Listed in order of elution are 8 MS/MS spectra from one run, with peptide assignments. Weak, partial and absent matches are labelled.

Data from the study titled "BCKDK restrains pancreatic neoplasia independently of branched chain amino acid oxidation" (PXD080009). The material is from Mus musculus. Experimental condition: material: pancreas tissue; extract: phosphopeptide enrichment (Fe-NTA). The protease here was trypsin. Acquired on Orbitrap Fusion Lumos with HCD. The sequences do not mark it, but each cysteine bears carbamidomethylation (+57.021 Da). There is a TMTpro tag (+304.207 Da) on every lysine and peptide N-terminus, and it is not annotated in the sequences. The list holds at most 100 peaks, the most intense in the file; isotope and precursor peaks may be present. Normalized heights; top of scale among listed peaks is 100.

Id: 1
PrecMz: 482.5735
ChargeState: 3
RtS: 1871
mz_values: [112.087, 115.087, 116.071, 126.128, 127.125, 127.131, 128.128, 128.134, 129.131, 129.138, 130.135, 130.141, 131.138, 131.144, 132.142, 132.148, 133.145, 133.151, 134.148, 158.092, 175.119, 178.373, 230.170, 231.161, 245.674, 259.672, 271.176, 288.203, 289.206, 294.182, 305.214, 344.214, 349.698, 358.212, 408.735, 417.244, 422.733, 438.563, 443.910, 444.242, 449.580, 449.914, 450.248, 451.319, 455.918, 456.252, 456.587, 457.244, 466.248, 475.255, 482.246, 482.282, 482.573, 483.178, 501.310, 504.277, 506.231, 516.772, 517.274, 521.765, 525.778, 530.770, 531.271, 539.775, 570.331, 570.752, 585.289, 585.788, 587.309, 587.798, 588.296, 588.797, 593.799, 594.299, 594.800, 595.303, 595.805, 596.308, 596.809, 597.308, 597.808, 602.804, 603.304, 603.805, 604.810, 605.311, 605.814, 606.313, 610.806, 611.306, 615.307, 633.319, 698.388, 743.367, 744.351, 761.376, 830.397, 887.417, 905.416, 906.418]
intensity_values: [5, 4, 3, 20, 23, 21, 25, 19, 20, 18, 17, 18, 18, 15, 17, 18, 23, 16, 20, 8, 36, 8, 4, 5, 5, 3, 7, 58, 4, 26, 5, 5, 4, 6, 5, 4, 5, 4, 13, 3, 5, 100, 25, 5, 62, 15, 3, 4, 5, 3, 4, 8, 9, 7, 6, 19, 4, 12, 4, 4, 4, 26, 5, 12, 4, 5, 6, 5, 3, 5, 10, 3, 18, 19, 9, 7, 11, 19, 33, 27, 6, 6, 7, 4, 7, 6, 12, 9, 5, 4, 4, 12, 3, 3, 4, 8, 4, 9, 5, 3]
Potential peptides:
1) RGS(ph)QESELR | 0.99
Fragment assignments:
m/z 175.119: y1
m/z 288.203: y2
m/z 417.244: y3
m/z 504.277: y4
m/z 633.319: y5
m/z 761.376: y6
m/z 231.161: b1²⁺
m/z 259.672: b2²⁺
m/z 158.092: y1-NH3
m/z 271.176: y2-NH3
m/z 615.307: y5-H2O
m/z 743.367: y6-H2O
m/z 744.351: y6-NH3
m/z 830.397: y7-H3PO4
m/z 887.417: y8-H3PO4
m/z 501.310: b2-NH3
m/z 294.182: b3-H3PO4²⁺
m/z 358.212: b4-H3PO4²⁺
m/z 422.733: b5-H3PO4²⁺
m/z 466.248: b6-H3PO4²⁺
m/z 506.231: b6-H2O²⁺
m/z 530.770: b7-H3PO4²⁺
m/z 570.752: b7-H2O²⁺
m/z 587.309: b8-H3PO4²⁺
m/z 449.914: p-H3PO4³⁺
m/z 482.573: p³⁺
m/z 112.087: immonium R-NH3
m/z 305.214: whole tag
m/z 126.128: reporter ion
m/z 127.125: reporter ion
m/z 127.131: reporter ion
m/z 128.128: reporter ion
m/z 128.134: reporter ion
m/z 129.131: reporter ion
m/z 129.138: reporter ion
m/z 130.135: reporter ion
m/z 130.141: reporter ion
m/z 131.138: reporter ion
m/z 131.144: reporter ion
m/z 132.142: reporter ion
m/z 132.148: reporter ion
m/z 133.145: reporter ion
m/z 133.151: reporter ion
m/z 134.148: reporter ion
m/z 289.206: y2 isotope
m/z 450.248: p-H3PO4³⁺ isotope
m/z 531.271: b7-H3PO4²⁺ isotope

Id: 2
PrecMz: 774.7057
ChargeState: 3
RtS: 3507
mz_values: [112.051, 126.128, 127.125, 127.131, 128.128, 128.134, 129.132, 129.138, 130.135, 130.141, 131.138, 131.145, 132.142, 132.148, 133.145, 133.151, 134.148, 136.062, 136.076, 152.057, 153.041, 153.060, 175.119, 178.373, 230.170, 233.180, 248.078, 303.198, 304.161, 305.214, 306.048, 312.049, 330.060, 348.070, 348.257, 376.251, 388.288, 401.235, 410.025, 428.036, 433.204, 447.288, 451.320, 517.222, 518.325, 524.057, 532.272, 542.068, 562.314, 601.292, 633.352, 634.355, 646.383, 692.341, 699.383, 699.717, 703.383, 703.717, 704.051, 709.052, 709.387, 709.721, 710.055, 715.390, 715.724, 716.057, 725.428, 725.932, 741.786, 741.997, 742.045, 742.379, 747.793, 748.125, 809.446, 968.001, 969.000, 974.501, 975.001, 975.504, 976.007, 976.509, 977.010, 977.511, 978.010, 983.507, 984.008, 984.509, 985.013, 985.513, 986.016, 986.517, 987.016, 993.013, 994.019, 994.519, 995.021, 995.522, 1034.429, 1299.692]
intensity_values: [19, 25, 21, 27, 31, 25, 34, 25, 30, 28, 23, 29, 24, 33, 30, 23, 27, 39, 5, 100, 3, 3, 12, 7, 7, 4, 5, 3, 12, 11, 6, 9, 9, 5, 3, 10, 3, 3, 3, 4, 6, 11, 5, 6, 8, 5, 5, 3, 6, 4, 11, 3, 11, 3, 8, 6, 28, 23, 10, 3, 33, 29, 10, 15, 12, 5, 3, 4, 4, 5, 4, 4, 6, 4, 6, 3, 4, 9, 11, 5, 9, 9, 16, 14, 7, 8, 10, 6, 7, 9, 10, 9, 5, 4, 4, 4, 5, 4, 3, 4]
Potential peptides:
1) AAAQYSS(ph)QKS(ph)VEER | 0.80
2) AAAQYS(ph)SQKS(ph)VEER | 0.15
Fragment assignments, assuming the first:
m/z 175.119: y1
m/z 304.161: y2
m/z 433.204: y3
m/z 532.272: y4
m/z 376.251: b1
m/z 447.288: b2
m/z 518.325: b3
m/z 646.383: b4
m/z 809.446: b5
m/z 601.292: y5-H3PO4
m/z 348.257: a1
m/z 742.045: p-H3PO4³⁺
m/z 136.076: immonium Y
m/z 305.214: whole tag
m/z 126.128: reporter ion
m/z 127.125: reporter ion
m/z 127.131: reporter ion
m/z 128.128: reporter ion
m/z 128.134: reporter ion
m/z 129.132: reporter ion
m/z 129.138: reporter ion
m/z 130.135: reporter ion
m/z 130.141: reporter ion
m/z 131.138: reporter ion
m/z 131.145: reporter ion
m/z 132.142: reporter ion
m/z 132.148: reporter ion
m/z 133.145: reporter ion
m/z 133.151: reporter ion
m/z 134.148: reporter ion
m/z 742.379: p-H3PO4³⁺ isotope

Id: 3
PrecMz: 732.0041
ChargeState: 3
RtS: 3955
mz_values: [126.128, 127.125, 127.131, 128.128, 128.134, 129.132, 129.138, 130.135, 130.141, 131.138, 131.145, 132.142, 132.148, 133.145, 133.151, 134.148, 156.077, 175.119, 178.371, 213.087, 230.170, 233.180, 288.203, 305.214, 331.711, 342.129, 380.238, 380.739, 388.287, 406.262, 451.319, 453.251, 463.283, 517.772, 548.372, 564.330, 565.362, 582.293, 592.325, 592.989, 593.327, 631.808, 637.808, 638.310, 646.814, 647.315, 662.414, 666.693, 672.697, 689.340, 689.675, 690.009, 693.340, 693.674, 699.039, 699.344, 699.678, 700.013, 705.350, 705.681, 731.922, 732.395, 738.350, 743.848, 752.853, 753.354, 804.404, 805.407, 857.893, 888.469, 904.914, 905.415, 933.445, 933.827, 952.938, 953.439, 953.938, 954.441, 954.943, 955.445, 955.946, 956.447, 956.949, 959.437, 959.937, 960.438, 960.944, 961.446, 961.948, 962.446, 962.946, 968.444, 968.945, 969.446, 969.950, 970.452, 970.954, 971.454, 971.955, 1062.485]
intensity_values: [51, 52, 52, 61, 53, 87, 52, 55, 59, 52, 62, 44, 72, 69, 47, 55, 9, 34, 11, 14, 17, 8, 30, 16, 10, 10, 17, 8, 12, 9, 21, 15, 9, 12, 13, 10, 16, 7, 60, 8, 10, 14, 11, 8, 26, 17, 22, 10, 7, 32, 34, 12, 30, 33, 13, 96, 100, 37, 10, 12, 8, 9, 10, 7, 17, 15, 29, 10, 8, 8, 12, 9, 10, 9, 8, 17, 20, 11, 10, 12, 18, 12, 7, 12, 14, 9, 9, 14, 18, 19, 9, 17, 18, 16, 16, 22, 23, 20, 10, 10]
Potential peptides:
1) TGEPDEEEGTFRSS(ph)IR | 0.70
2) TGEPDEEEGTFRS(ph)SIR | 0.25
Fragment assignments, assuming the first:
m/z 175.119: y1
m/z 288.203: y2
m/z 406.262: b1
m/z 463.283: b2
m/z 592.325: b3
m/z 804.404: b5
m/z 933.445: b6
m/z 1062.485: b7
m/z 453.251: y8-H3PO4²⁺
m/z 517.772: y9-H3PO4²⁺
m/z 582.293: y10-H3PO4²⁺
m/z 646.814: y11-H3PO4²⁺
m/z 752.853: y13-H3PO4²⁺
m/z 904.914: b14-H3PO4²⁺
m/z 961.446: b15-H3PO4²⁺
m/z 564.330: a3
m/z 699.344: p-H3PO4³⁺
m/z 342.129: int(EPD)
m/z 305.214: whole tag
m/z 126.128: reporter ion
m/z 127.125: reporter ion
m/z 127.131: reporter ion
m/z 128.128: reporter ion
m/z 128.134: reporter ion
m/z 129.132: reporter ion
m/z 129.138: reporter ion
m/z 130.135: reporter ion
m/z 130.141: reporter ion
m/z 131.138: reporter ion
m/z 131.145: reporter ion
m/z 132.142: reporter ion
m/z 132.148: reporter ion
m/z 133.145: reporter ion
m/z 133.151: reporter ion
m/z 134.148: reporter ion
m/z 593.327: b3 isotope
m/z 647.315: y11-H3PO4²⁺ isotope
m/z 699.678: p-H3PO4³⁺ isotope
m/z 700.013: p-H3PO4³⁺ 2nd isotope
m/z 753.354: y13-H3PO4²⁺ isotope
m/z 805.407: b5 isotope
m/z 905.415: b14-H3PO4²⁺ isotope
m/z 961.948: b15-H3PO4²⁺ isotope
m/z 962.446: b15-H3PO4²⁺ 2nd isotope
m/z 962.946: b15-H3PO4²⁺ 3rd isotope

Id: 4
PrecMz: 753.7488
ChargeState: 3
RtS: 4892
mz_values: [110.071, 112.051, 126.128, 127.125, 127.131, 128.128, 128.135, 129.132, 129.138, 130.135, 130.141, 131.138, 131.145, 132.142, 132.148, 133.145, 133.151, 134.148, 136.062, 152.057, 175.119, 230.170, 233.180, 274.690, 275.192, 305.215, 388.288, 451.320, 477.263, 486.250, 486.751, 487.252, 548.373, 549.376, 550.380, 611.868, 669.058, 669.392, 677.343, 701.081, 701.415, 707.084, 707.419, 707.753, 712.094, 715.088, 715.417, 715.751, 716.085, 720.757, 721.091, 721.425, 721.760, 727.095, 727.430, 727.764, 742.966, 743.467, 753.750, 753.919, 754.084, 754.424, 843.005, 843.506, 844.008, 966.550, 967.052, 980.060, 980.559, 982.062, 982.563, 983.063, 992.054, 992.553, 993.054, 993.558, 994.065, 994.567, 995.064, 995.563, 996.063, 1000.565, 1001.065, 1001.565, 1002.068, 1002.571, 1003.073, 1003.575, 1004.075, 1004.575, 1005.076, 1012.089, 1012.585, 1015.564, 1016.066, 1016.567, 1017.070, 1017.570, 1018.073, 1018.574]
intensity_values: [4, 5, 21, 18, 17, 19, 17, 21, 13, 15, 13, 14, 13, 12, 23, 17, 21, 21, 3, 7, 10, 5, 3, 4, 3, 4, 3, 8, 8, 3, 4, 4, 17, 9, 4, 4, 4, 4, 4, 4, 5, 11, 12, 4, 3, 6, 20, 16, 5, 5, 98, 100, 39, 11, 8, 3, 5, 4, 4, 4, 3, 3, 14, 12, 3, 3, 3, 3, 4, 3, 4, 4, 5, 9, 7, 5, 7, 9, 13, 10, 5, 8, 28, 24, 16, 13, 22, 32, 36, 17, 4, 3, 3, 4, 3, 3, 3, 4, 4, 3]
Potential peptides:
1) GDAEIKPLRLS(ph)SER | 0.90
2) GDAEIKPLRLSS(ph)ER | 0.05
Fragment assignments, assuming the first:
m/z 175.119: y1
m/z 477.263: b2
m/z 677.343: b4
m/z 611.868: b6²⁺
m/z 742.966: y10-H3PO4²⁺
m/z 721.091: p-H3PO4³⁺
m/z 753.750: p³⁺
m/z 305.215: whole tag
m/z 126.128: reporter ion
m/z 127.125: reporter ion
m/z 127.131: reporter ion
m/z 128.128: reporter ion
m/z 128.135: reporter ion
m/z 129.132: reporter ion
m/z 129.138: reporter ion
m/z 130.135: reporter ion
m/z 130.141: reporter ion
m/z 131.138: reporter ion
m/z 131.145: reporter ion
m/z 132.142: reporter ion
m/z 132.148: reporter ion
m/z 133.145: reporter ion
m/z 133.151: reporter ion
m/z 134.148: reporter ion
m/z 721.425: p-H3PO4³⁺ isotope
m/z 721.760: p-H3PO4³⁺ 2nd isotope
m/z 743.467: y10-H3PO4²⁺ isotope
m/z 754.084: p³⁺ isotope
m/z 754.424: p³⁺ 2nd isotope

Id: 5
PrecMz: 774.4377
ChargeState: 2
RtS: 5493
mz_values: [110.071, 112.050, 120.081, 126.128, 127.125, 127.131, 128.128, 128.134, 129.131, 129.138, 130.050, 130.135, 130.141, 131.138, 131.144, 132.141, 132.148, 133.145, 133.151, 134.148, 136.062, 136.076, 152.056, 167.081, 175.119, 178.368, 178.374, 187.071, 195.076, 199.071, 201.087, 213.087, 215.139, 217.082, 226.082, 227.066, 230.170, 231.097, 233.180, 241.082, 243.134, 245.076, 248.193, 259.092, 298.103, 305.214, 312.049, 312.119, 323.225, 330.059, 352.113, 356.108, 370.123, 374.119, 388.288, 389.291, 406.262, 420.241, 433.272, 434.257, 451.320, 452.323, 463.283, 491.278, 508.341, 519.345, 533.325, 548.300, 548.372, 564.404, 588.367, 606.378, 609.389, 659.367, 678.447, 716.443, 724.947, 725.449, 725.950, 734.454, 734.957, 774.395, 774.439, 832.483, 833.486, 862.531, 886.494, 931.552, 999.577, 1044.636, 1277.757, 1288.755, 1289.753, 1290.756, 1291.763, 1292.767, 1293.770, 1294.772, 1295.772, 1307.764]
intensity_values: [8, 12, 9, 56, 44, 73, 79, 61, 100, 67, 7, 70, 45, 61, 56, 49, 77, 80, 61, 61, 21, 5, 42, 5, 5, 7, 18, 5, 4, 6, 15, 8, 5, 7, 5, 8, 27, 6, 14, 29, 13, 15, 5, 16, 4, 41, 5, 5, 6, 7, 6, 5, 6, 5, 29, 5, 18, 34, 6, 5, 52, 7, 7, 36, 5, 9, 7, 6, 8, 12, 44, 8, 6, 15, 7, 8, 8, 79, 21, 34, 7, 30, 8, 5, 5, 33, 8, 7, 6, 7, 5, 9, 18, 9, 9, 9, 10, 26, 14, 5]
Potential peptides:
1) TLS(ph)PSNLK | 0.99
Fragment assignments:
m/z 451.320: y1
m/z 564.404: y2
m/z 678.447: y3
m/z 862.531: y5
m/z 406.262: b1
m/z 519.345: b2
m/z 931.552: y6-H3PO4
m/z 1044.636: y7-H3PO4
m/z 588.367: b3-H3PO4
m/z 886.494: b6-H3PO4
m/z 999.577: b7-H3PO4
m/z 725.449: p-H3PO4²⁺
m/z 774.439: p²⁺
m/z 305.214: whole tag
m/z 126.128: reporter ion
m/z 127.125: reporter ion
m/z 127.131: reporter ion
m/z 128.128: reporter ion
m/z 128.134: reporter ion
m/z 129.131: reporter ion
m/z 129.138: reporter ion
m/z 130.135: reporter ion
m/z 130.141: reporter ion
m/z 131.138: reporter ion
m/z 131.144: reporter ion
m/z 132.141: reporter ion
m/z 132.148: reporter ion
m/z 133.145: reporter ion
m/z 133.151: reporter ion
m/z 134.148: reporter ion
m/z 452.323: y1 isotope
m/z 725.950: p-H3PO4²⁺ isotope

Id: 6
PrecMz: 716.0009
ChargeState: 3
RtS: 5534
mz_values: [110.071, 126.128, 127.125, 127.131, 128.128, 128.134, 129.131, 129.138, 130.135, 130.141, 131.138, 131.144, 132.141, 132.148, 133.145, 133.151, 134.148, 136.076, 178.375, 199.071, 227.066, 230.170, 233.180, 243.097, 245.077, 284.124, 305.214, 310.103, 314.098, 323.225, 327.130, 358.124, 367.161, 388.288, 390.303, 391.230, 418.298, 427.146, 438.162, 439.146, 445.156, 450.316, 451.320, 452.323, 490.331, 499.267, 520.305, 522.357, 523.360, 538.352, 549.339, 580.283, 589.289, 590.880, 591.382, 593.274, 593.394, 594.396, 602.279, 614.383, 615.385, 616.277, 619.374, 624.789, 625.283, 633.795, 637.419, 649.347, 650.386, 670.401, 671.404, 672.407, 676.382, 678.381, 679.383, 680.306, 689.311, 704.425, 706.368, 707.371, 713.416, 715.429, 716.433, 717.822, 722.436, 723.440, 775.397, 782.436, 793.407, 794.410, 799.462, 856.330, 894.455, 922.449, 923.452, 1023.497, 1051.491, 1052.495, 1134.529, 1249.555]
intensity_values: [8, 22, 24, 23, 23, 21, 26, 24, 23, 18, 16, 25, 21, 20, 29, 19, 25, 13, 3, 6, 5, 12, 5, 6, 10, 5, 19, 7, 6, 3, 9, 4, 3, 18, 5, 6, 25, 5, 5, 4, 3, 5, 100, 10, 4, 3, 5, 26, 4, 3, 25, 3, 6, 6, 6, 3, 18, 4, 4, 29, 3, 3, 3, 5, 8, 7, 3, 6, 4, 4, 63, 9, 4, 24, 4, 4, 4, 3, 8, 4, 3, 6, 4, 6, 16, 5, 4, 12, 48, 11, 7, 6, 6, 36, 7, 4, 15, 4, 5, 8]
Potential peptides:
1) LMEDEET(ph)DQGYK | 0.99
Fragment assignments:
m/z 451.320: y1
m/z 614.383: y2
m/z 671.404: y3
m/z 799.462: y4
m/z 418.298: b1
m/z 549.339: b2
m/z 678.381: b3
m/z 793.407: b4
m/z 922.449: b5
m/z 1051.491: b6
m/z 782.436: y4-NH3
m/z 499.267: y6-H3PO4²⁺
m/z 775.397: b4-H2O
m/z 1134.529: b7-H3PO4
m/z 1249.555: b8-H3PO4
m/z 390.303: a1
m/z 650.386: a3
m/z 894.455: a5
m/z 1023.497: a6
m/z 227.066: int(ED-H2O)
m/z 245.077: int(ED)
m/z 136.076: immonium Y
m/z 305.214: whole tag
m/z 126.128: reporter ion
m/z 127.125: reporter ion
m/z 127.131: reporter ion
m/z 128.128: reporter ion
m/z 128.134: reporter ion
m/z 129.131: reporter ion
m/z 129.138: reporter ion
m/z 130.135: reporter ion
m/z 130.141: reporter ion
m/z 131.138: reporter ion
m/z 131.144: reporter ion
m/z 132.141: reporter ion
m/z 132.148: reporter ion
m/z 133.145: reporter ion
m/z 133.151: reporter ion
m/z 134.148: reporter ion
m/z 452.323: y1 isotope
m/z 615.385: y2 isotope
m/z 672.407: y3 isotope
m/z 679.383: b3 isotope
m/z 794.410: b4 isotope
m/z 923.452: b5 isotope
m/z 1052.495: b6 isotope

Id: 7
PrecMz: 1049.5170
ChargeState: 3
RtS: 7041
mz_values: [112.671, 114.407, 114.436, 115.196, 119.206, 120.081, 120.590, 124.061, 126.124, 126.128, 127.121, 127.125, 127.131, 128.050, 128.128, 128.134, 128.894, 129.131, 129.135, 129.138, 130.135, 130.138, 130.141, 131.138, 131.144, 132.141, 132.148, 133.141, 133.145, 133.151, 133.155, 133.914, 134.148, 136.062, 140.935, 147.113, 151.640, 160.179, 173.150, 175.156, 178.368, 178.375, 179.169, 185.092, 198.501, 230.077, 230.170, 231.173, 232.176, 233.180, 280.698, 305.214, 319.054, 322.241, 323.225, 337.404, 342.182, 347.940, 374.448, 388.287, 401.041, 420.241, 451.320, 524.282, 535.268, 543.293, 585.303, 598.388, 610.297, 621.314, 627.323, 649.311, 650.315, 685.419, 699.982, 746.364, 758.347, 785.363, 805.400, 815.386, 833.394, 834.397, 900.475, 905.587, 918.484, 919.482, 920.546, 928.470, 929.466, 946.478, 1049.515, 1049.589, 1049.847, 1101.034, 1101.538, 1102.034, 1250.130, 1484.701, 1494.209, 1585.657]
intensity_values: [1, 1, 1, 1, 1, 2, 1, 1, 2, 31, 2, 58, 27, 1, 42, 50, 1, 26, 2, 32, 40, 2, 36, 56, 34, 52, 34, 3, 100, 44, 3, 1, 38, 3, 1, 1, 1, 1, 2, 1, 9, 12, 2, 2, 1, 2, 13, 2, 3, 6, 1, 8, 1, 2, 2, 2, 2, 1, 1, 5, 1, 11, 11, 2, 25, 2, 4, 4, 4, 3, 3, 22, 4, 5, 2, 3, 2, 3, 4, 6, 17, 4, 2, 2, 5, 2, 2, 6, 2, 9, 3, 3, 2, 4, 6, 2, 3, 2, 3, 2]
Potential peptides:
1) DDNPSLPPFERPEAEAMCTSFK | 0.90
Fragment assignments:
m/z 451.320: y1
m/z 598.388: y2
m/z 685.419: y3
m/z 420.241: b1
m/z 535.268: b2
m/z 649.311: b3
m/z 746.364: b4
m/z 833.394: b5
m/z 946.478: b6
m/z 1101.034: b17²⁺
m/z 815.386: b5-H2O
m/z 928.470: b6-H2O
m/z 621.314: a3
m/z 805.400: a5
m/z 918.484: a6
m/z 1049.515: p³⁺
m/z 185.092: int(PS)
m/z 230.077: int(DN)
m/z 342.182: int(PPF)
m/z 627.323: int(PPFER)
m/z 120.081: immonium F
m/z 305.214: whole tag
m/z 126.124: reporter ion
m/z 126.128: reporter ion
m/z 127.121: reporter ion
m/z 127.125: reporter ion
m/z 127.131: reporter ion
m/z 128.128: reporter ion
m/z 128.134: reporter ion
m/z 129.131: reporter ion
m/z 129.135: reporter ion
m/z 129.138: reporter ion
m/z 130.135: reporter ion
m/z 130.138: reporter ion
m/z 130.141: reporter ion
m/z 131.138: reporter ion
m/z 131.144: reporter ion
m/z 132.141: reporter ion
m/z 132.148: reporter ion
m/z 133.141: reporter ion
m/z 133.145: reporter ion
m/z 133.151: reporter ion
m/z 133.155: reporter ion
m/z 134.148: reporter ion
m/z 650.315: b3 isotope
m/z 834.397: b5 isotope
m/z 919.482: a6 isotope
m/z 929.466: b6-H2O isotope
m/z 1049.847: p³⁺ isotope
m/z 1101.538: b17²⁺ isotope
m/z 1102.034: b17²⁺ 2nd isotope

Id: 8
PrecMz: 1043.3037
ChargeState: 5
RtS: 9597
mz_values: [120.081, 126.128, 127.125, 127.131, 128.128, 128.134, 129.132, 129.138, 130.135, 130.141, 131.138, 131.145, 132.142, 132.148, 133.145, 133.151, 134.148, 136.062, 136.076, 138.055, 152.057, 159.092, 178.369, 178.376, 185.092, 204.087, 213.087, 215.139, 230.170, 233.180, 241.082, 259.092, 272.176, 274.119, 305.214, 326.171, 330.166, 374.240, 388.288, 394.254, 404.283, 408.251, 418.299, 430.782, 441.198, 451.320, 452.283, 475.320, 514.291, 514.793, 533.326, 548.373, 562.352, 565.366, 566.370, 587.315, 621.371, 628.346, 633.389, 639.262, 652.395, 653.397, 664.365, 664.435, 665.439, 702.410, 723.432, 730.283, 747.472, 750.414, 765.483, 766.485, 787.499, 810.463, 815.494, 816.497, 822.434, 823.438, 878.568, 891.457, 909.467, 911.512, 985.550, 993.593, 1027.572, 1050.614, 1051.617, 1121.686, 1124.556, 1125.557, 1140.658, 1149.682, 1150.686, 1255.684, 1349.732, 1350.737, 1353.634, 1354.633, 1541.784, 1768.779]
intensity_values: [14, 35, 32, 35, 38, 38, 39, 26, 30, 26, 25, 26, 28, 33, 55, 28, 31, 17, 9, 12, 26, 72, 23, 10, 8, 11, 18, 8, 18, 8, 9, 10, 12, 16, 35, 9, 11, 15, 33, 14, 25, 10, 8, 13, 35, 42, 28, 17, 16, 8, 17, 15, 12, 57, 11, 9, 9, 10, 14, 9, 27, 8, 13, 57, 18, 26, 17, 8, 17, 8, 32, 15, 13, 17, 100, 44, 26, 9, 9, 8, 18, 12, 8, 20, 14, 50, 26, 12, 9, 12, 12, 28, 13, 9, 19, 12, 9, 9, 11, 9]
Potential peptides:
1) FIVTLDGVPS(ph)PPGYMSDQEEEMCFEGMKPVNQTSASNK | 0.75
2) FIVTLDGVPSPPGYMS(ph)DQEEEMCFEGMKPVNQTSASNK | 0.10
Fragment assignments, assuming the first:
m/z 451.320: y1
m/z 652.395: y3
m/z 723.432: y4
m/z 810.463: y5
m/z 911.512: y6
m/z 1349.732: y10
m/z 985.550: y13²⁺
m/z 452.283: b1
m/z 565.366: b2
m/z 664.435: b3
m/z 765.483: b4
m/z 878.568: b5
m/z 993.593: b6
m/z 1050.614: b7
m/z 1149.682: b8
m/z 747.472: b4-H2O
m/z 1121.686: a8
m/z 330.166: int(TLD)
m/z 621.371: int(GMK)
m/z 750.414: int(EGMK)
m/z 120.081: immonium F
m/z 136.076: immonium Y
m/z 305.214: whole tag
m/z 126.128: reporter ion
m/z 127.125: reporter ion
m/z 127.131: reporter ion
m/z 128.128: reporter ion
m/z 128.134: reporter ion
m/z 129.132: reporter ion
m/z 129.138: reporter ion
m/z 130.135: reporter ion
m/z 130.141: reporter ion
m/z 131.138: reporter ion
m/z 131.145: reporter ion
m/z 132.142: reporter ion
m/z 132.148: reporter ion
m/z 133.145: reporter ion
m/z 133.151: reporter ion
m/z 134.148: reporter ion
m/z 566.370: b2 isotope
m/z 653.397: y3 isotope
m/z 665.439: b3 isotope
m/z 766.485: b4 isotope
m/z 1051.617: b7 isotope
m/z 1150.686: b8 isotope
m/z 1350.737: y10 isotope